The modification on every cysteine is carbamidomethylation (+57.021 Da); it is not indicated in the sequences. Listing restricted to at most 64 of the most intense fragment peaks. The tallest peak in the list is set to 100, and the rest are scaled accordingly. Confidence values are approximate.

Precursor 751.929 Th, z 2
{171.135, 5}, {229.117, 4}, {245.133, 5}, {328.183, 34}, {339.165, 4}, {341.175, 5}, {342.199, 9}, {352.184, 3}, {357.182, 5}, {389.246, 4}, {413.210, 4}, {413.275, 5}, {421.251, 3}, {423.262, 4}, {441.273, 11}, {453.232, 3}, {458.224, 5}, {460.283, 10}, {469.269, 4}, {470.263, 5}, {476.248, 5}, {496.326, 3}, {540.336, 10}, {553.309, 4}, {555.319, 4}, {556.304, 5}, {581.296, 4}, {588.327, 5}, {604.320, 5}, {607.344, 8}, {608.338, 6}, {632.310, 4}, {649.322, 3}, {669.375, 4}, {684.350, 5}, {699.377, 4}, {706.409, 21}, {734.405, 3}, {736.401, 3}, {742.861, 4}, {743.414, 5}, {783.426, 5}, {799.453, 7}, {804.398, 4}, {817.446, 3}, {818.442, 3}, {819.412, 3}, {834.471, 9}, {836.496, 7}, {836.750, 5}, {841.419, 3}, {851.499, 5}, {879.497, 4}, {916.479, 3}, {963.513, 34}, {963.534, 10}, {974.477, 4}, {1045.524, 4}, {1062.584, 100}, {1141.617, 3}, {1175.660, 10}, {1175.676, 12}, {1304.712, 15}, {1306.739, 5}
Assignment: VVEIVEQVFAEIK, near certain
Modifications: none
Formula: C70H115N15O21
Explained intensity: 62%
Cleavages seen: 9 of 12
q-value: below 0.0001
Protein: Cell division protein FtsA (ftsA, A0A1M5FU04)
Position in protein: 300-312
Organism: Flavobacterium johnsoniae
Observed mass: 1501.843 Da
Order not shown by the fragments: E11-K13
Peaks accounted for:
y3	389.246
y4	460.283
y5	607.344
y6	706.409
y7	834.471
y8	963.513
y9	1062.584
y10	1175.660
y10²⁺	588.327
y11	1304.712
b3	328.183
b4	441.273
b5	540.336
b6	669.375
y7-NH3	817.446
b4-H2O	423.262
b8-NH3	879.497
a4	413.275
precursor-NH3²⁺	743.414
internal VE	229.117
internal VEI	342.199
internal IVEQ	470.263

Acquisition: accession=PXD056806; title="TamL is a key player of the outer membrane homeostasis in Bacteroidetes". Organism(s): Flavobacterium johnsoniae. Conditions of this sample: medium: CYE medium. Proteins were cut into peptides with trypsin. The instrument was timsTOF Pro.